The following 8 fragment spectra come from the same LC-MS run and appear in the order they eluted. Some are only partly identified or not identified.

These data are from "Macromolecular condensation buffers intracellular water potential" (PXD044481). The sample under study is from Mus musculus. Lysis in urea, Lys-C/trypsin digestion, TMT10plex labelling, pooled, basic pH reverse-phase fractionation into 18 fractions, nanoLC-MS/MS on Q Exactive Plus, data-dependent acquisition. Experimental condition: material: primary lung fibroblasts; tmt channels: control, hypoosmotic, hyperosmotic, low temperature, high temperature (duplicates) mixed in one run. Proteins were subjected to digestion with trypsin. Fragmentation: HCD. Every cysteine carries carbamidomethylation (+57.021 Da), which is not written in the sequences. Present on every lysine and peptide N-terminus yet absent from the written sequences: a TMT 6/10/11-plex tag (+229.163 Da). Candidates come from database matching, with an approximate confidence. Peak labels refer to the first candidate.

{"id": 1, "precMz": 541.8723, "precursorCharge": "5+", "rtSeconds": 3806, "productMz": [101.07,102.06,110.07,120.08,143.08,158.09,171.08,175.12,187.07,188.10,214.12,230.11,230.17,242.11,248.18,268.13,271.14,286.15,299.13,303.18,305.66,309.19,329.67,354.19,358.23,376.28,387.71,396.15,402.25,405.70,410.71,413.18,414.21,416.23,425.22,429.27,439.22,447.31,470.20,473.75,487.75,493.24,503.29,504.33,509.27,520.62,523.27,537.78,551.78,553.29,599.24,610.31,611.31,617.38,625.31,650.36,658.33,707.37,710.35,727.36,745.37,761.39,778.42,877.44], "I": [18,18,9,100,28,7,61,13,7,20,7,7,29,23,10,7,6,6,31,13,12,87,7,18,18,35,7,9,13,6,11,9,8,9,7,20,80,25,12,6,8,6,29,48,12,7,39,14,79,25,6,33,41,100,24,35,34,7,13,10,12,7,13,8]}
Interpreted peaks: 120.08 -> immonium F, 617.38 -> y4, 309.19 -> y4++, 439.22 -> b7++, 551.78 -> b10++, 171.08 -> P(+15.99)G internal, 504.33 -> y3, 523.27 -> b9++, 376.28 -> y1, 610.31 -> b4, 299.13 -> P(+15.99)GQ internal, 230.17 -> intact tag, 143.08 -> P(+15.99)G-CO internal, 553.29 -> b3, 447.31 -> y2, 625.31 -> b11++, 242.11 -> P(+15.99)GA internal, 354.19 -> b5++, 101.07 -> immonium Q, 102.06 -> immonium E, 710.35 -> b13++, 470.20 -> P(+15.99)GQNG internal, 305.66 -> b4++, 410.71 -> b6++, 110.07 -> immonium H, 413.18 -> P(+15.99)GQN internal, 416.23 -> b2, 877.44 -> b7, 487.75 -> b8++, 187.07 -> GE internal, 707.37 -> b5, 268.13 -> GPP(+15.99) internal, 493.24 -> PP(+15.99)GPAG internal, 599.24 -> P(+15.99)GQNGE internal
Putative peptide: GEHGPP(+15.99)GPAGFP(+15.99)GAP(+15.99)GQNGEP(+15.99)GAK
How sure: more likely than not

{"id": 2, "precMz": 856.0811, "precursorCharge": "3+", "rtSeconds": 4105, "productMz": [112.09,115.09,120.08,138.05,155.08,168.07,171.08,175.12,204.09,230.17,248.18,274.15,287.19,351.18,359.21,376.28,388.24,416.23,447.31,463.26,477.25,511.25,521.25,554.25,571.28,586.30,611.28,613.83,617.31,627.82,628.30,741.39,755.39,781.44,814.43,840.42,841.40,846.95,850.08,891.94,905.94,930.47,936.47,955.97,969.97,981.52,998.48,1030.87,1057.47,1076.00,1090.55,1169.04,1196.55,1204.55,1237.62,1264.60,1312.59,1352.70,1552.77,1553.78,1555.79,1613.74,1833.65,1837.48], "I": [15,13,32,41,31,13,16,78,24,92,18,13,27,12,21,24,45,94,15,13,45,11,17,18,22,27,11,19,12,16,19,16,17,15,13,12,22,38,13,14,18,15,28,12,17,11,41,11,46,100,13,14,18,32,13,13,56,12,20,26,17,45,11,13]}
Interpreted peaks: 1076.00 -> y22++, 416.23 -> b2, 230.17 -> intact tag, 175.12 -> y1, 1312.59 -> y13, 1057.47 -> y10, 1613.74 -> y16, 477.25 -> b8++, 388.24 -> a2, 998.48 -> b19++, 120.08 -> immonium F, 155.08 -> GP internal, 936.47 -> b8-NH3, 586.30 -> b4, 287.19 -> b1, 571.28 -> y5, 628.30 -> y6, 554.25 -> y5-NH3, 905.94 -> b17++, 969.97 -> b18++, 755.39 -> b14++, 171.08 -> P(+15.99)G internal, 627.82 -> b11++, 112.09 -> immonium R-NH3, 1090.55 -> b10-NH3, 1237.62 -> b11-NH3, 850.08 -> precursor-H2O+++, 840.42 -> b16++, 611.28 -> y6-NH3
Putative peptide: GEP(+15.99)GPGGRPGFPGTP(+15.99)GMQGPP(+15.99)GER
How sure: less likely

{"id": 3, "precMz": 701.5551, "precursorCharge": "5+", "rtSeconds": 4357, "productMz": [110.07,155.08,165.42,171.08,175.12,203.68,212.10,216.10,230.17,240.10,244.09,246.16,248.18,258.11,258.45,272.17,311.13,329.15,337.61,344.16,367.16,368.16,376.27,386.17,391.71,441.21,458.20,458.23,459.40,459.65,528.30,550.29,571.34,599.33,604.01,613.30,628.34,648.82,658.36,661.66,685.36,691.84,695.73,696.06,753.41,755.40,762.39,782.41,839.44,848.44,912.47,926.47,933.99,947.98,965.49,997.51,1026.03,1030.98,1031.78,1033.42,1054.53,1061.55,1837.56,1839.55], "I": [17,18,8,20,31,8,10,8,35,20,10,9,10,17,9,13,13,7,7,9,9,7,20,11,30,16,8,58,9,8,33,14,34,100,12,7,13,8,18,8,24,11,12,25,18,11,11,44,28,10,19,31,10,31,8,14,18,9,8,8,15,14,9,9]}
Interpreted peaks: 599.33 -> b5, 458.23 -> y4, 782.41 -> y8, 230.17 -> intact tag, 571.34 -> a5, 528.30 -> b4, 926.47 -> y10, 175.12 -> y1, 947.98 -> b17++, 391.71 -> y8++, 839.44 -> y9, 685.36 -> y7, 240.10 -> GEA-H2O internal, 171.08 -> GP(+15.99) internal, 912.47 -> b16++, 155.08 -> PG internal, 753.41 -> b7, 1026.03 -> b19++, 258.11 -> GEA internal, 441.21 -> y4-NH3, 1054.53 -> y12, 1061.55 -> b20++, 997.51 -> y11, 628.34 -> y6, 755.40 -> b12++, 386.17 -> P(+15.99)GSAG internal, 691.84 -> y16++, 212.10 -> GPG internal, 848.44 -> b14++, 216.10 -> SGA internal, 329.15 -> EAGA internal
Putative peptide: GPSGAPGP(+15.99)DGNKGEAGAVGAP(+15.99)GSAGASGPGGLPGER
How sure: less likely
Competing matches: GPSGAP(+15.99)GPDGNKGEAGAVGAP(+15.99)GSAGASGPGGLPGER, less likely

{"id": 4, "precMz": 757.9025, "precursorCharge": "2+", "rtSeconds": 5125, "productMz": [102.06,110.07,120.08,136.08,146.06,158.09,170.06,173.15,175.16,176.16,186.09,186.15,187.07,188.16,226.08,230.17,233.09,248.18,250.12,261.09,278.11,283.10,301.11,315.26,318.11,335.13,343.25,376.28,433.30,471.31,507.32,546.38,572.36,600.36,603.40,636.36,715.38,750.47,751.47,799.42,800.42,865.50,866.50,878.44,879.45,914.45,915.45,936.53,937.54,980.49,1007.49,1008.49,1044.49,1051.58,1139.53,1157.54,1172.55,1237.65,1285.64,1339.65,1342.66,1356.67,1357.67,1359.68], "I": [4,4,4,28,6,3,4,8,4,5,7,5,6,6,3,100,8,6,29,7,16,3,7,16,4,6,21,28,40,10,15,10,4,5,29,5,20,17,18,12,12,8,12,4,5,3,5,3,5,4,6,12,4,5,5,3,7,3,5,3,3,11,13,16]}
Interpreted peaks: 230.17 -> intact tag, 136.08 -> immonium Y, 376.28 -> y1, 343.25 -> b1, 715.38 -> b4, 315.26 -> a1, 507.32 -> y2, 800.42 -> y4 M+1, 1008.49 -> b6 M+1, 799.42 -> y4, 471.31 -> b2, 1007.49 -> b6, 879.45 -> b5 M+1, 636.36 -> y3, 915.45 -> y5 M+1, 600.36 -> b3, 878.44 -> b5, 102.06 -> immonium E, 572.36 -> a3, 914.45 -> y5
Putative peptide: LQEDYEMK as its M+1 isotope
How sure: almost certain
PTMs: only the fixed ones | Explained intensity: 45% | Bond coverage: 7 of 7 | Species: Mus musculus | Order not fixed by the main ion series: none

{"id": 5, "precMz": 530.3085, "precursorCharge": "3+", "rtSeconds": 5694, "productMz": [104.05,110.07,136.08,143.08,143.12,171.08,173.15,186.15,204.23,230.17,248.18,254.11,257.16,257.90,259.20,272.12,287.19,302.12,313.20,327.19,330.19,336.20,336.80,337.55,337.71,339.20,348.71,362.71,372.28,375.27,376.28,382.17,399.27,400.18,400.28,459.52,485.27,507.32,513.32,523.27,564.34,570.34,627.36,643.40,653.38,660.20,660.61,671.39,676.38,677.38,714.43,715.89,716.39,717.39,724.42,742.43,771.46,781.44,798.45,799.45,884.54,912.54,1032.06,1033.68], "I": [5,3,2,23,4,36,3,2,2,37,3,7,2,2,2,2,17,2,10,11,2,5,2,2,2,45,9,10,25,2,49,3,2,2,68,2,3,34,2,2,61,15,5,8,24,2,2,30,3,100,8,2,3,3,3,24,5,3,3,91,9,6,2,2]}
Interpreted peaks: 677.38 -> y4, 799.45 -> b7, 400.28 -> b2, 564.34 -> y3, 376.28 -> y1, 339.20 -> y4++, 230.17 -> intact tag, 171.08 -> P(+15.99)G internal, 507.32 -> y2, 671.39 -> b5, 372.28 -> a2, 653.38 -> b5-H2O, 742.43 -> b6, 143.08 -> P(+15.99)G-CO internal, 287.19 -> b1, 570.34 -> b4, 884.54 -> a8, 643.40 -> a5, 714.43 -> a6, 254.11 -> P(+15.99)GT-H2O internal, 912.54 -> b8, 104.05 -> immonium M, 771.46 -> a7, 781.44 -> b7-H2O, 724.42 -> b6-H2O, 400.18 -> P(+15.99)GTAG internal, 302.12 -> P(+15.99)GM internal, 513.32 -> b3, 272.12 -> P(+15.99)GT internal, 259.20 -> a1
Putative peptide: GLP(+15.99)GTAGLP(+15.99)GMK
How sure: highly likely
PTMs: oxidation on P3 and oxidation on P9 | Explained intensity: 86% | Bond coverage: 11 of 11 | Species: Mus musculus | Order not fixed by the main ion series: none

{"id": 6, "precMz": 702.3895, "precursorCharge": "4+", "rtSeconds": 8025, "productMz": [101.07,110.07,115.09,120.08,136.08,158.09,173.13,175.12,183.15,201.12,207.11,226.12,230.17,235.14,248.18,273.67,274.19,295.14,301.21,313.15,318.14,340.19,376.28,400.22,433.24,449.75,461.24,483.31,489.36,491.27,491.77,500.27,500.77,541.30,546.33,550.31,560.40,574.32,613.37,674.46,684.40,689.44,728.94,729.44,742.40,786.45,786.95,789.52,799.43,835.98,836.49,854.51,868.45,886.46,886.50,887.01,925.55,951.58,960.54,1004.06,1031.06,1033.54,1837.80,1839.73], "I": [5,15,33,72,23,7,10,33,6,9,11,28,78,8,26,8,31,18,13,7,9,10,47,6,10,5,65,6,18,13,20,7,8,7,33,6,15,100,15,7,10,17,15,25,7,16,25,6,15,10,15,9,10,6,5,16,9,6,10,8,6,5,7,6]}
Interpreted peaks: 574.32 -> b3, 230.17 -> intact tag, 120.08 -> immonium F, 461.24 -> b2, 546.33 -> a3, 175.12 -> y1, 274.19 -> y2, 226.12 -> PQ internal, 786.95 -> y13++ M+1, 729.44 -> y12++ M+1, 295.14 -> PQS-H2O internal, 887.01 -> y15++ M+1, 786.45 -> y13++, 728.94 -> y12++, 799.43 -> b5, 613.37 -> y5, 836.49 -> y14++ M+1, 301.21 -> b1, 433.24 -> a2, 835.98 -> y14++, 173.13 -> TV-CO internal, 340.19 -> PLE internal, 684.40 -> y6, 868.45 -> b6-H2O, 925.55 -> y9, 854.51 -> y8, 201.12 -> TV internal, 313.15 -> PQS internal, 158.09 -> y1-NH3, 886.46 -> b6, 1033.54 -> b7, 101.07 -> immonium Q, 886.50 -> y15++
Putative peptide: ACIPQSFTVDSSKAGLAPLEVR as its M+2 isotope
How sure: almost certain
PTMs: only the fixed ones | Explained intensity: 66% | Bond coverage: 15 of 21 | Species: Mus musculus | Order not fixed by the main ion series: P4-Q5, S11-K13, G15-L16, P18-E20

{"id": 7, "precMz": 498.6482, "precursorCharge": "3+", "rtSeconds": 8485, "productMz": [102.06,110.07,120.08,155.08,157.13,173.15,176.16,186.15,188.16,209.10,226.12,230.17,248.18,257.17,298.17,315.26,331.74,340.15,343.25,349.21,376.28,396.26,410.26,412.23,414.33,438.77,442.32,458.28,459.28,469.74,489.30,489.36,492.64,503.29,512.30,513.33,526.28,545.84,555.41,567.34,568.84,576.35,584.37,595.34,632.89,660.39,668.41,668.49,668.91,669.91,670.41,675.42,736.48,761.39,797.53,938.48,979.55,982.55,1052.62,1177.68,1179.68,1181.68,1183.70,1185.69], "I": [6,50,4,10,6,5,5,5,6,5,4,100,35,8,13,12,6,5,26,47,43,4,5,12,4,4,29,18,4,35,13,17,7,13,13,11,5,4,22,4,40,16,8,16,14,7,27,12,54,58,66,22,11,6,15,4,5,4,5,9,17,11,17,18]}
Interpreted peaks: 230.17 -> intact tag, 376.28 -> y1, 442.32 -> b2, 343.25 -> b1, 555.41 -> b3, 675.42 -> y4, 489.36 -> y2, 576.35 -> y8++, 315.26 -> a1, 668.49 -> b4, 492.64 -> precursor-H2O+++, 102.06 -> immonium E, 1052.62 -> y7, 567.34 -> y8-H2O++, 414.33 -> a2
Putative peptide: LVILEGELK, carrying a sodium ion in place of a proton (+21.982 Da) at an undetermined site
How sure: highly likely
Species: Mus musculus

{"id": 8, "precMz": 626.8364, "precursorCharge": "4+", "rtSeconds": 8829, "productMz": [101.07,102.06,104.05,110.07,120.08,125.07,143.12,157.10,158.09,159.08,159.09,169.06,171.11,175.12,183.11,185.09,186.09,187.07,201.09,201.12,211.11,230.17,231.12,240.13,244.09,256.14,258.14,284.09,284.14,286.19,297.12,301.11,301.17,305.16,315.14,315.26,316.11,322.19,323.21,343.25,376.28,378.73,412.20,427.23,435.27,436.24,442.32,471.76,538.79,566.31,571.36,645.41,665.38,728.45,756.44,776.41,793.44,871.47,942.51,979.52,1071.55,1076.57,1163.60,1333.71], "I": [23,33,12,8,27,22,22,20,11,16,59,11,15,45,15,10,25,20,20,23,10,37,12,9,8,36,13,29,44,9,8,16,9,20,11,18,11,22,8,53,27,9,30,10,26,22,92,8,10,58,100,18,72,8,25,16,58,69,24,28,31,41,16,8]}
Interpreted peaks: 571.36 -> b3, 442.32 -> b2, 665.38 -> y5, 871.47 -> b6, 159.09 -> immonium W, 566.31 -> y4, 793.44 -> y6, 343.25 -> b1, 175.12 -> y1, 284.14 -> PW internal, 1076.57 -> y8, 230.17 -> intact tag, 256.14 -> PW-CO internal, 102.06 -> immonium E, 1071.55 -> b8, 412.20 -> PWQ internal, 979.52 -> y7, 120.08 -> immonium F, 435.27 -> y3, 756.44 -> b5, 186.09 -> GQ internal, 942.51 -> b7, 101.07 -> immonium Q, 201.12 -> LS internal, 143.12 -> GL-CO internal, 322.19 -> y2, 305.16 -> y2-NH3, 157.10 -> VG internal, 201.09 -> AE internal, 187.07 -> EG internal, 315.26 -> a1, 1163.60 -> y9, 159.08 -> EG-CO internal, 776.41 -> y6-NH3, 301.11 -> GQD internal, 183.11 -> LS-H2O internal, 171.11 -> GL internal, 258.14 -> GLS internal, 104.05 -> immonium M, 231.12 -> VM internal, 316.11 -> DAE internal, 158.09 -> y1-NH3, 169.06 -> EG-H2O internal, 315.14 -> WQ internal, 185.09 -> SP internal, 538.79 -> y8++, 240.13 -> GLS-H2O internal, 1333.71 -> y11, 728.45 -> a5, 244.09 -> QD internal
Putative peptide: IVEGQDAEVGLSPWQVMLFR as its M+1 isotope
How sure: almost certain
PTMs: only the fixed ones | Explained intensity: 88% | Bond coverage: 17 of 19 | Species: Bos taurus | Order not fixed by the main ion series: G4-Q5, G10-L11